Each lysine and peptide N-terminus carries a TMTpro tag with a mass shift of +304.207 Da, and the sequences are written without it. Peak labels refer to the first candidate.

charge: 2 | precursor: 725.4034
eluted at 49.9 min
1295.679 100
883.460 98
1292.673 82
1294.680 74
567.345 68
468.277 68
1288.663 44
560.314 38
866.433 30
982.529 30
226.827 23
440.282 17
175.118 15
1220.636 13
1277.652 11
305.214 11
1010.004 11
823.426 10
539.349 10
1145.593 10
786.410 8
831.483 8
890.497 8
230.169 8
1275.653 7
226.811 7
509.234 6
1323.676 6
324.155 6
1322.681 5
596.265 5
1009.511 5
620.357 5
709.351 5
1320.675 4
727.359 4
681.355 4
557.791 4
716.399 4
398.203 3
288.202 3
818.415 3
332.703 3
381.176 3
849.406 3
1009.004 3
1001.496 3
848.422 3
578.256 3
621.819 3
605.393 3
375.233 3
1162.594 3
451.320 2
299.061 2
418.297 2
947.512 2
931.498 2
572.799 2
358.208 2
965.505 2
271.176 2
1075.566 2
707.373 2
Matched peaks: 175.118 = y1 | 288.202 = y2 | 375.233 = y3 | 560.314 = y5 | 786.410 = y7 | 883.460 = y8 | 982.529 = y9 | 468.277 = b1 | 567.345 = b2 | 890.497 = b5 | 947.512 = b6 | 1075.566 = b7 | 1162.594 = b8 | 271.176 = y2-NH3 | 358.208 = y3-NH3 | 866.433 = y8-NH3 | 965.505 = y9-NH3 | 440.282 = a1 | 539.349 = a2 | 716.399 = precursor-H2O 2+ | 324.155 = int PPE | 381.176 = int PPEG | 509.234 = int PPEGQ | 596.265 = int PPEGQS | 305.214 = whole tag
Plausible peptides: {"YVPPEGQSLR": 0.99}
Elemental formula: C59[13C]7H105N15[15N]2O19; Monoisotopic mass: 1448.7948 Da; Bonds covered: 8 of 9; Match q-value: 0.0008; Measured neutral mass: 1448.792 Da; Residues whose order the peaks leave open: P4-E5

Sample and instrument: Proteolysis was carried out with trypsin. Mass spectrometer: Orbitrap Fusion Lumos.